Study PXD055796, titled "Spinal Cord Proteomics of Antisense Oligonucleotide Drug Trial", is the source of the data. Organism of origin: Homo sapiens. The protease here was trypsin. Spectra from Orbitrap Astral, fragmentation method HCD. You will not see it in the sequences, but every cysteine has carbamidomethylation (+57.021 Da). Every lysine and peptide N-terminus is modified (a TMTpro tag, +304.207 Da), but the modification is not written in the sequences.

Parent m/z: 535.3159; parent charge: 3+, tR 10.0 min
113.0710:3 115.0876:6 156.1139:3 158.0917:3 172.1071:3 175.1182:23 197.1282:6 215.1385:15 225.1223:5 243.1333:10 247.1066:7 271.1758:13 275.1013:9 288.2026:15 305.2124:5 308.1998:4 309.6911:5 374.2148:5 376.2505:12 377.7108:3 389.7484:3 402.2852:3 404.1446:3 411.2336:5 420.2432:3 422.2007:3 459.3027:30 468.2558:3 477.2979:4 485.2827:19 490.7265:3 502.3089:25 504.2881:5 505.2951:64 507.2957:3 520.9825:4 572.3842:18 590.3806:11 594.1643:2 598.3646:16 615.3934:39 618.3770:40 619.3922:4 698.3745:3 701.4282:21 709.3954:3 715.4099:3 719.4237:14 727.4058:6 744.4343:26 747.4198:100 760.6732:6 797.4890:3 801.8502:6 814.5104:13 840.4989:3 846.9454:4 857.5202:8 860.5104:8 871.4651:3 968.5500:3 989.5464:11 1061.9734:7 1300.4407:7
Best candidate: AELELELGR(+0.98)IR
ID confidence: 0.90
Alternatives: n/a
PTMs: citrullination on R9; Chemical formula: C64[13C]7H123N17[15N]2O22; Share of listed intensity explained: 70%; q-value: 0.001; Protein match: Plectin (PLEC, Q15149); Residues: 2079-2089; Measured neutral mass: 1602.926 Da
Annotation: y1-NH3 = 158.0917, y1 = 175.1182, internal EL-CO = 215.1385, internal EL-H2O = 225.1223, internal EL = 243.1333, y2-NH3 = 271.1758, y2 = 288.2026, cleaved tag = 305.2124, y5++ = 308.1998, b1 = 376.2505, a2 = 477.2979, y4-NH3 = 485.2827, y4 = 502.3089, b2 = 505.2951, a3 = 590.3806, y5-NH3 = 598.3646, y5 = 615.3934, b3 = 618.3770, b10++ = 715.4099, a4 = 719.4237, y6-NH3 = 727.4058, y6 = 744.4343, b4 = 747.4198, y7-NH3 = 840.4989, y7 = 857.5202, b5 = 860.5104, y8-H2O = 968.5500, b6 = 989.5464